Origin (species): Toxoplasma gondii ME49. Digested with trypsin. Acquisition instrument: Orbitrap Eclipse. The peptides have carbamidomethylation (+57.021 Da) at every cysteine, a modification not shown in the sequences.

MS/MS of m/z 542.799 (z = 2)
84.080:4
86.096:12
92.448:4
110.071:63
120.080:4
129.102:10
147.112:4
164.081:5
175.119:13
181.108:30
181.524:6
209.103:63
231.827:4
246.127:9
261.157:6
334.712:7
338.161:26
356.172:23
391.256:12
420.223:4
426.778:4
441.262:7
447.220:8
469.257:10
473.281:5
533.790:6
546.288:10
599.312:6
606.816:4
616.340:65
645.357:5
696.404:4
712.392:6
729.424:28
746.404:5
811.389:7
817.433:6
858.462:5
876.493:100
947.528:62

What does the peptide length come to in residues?
Number of residues: 10.

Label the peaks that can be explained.
175.119  y1
420.223  y4
616.340  y6
729.424  y7
876.493  y8
947.528  y9
209.103  b2
356.172  b3
469.257  b4
599.312  y6-17
712.392  y7-17
338.161  b3-18
181.108  a2
441.262  a4
533.790  precursor-18^2
86.096  imm(L/I)
110.071  imm(H)
120.080  imm(F)

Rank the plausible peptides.
HAFLPVSASR - 99%
Looks chimeric with: TKRPNVLATVVGENK, 3+, precursor 542.65. Ions: y1 147.112, y2 261.157, y4 447.220, y5 546.288, y6 645.357, y7 746.404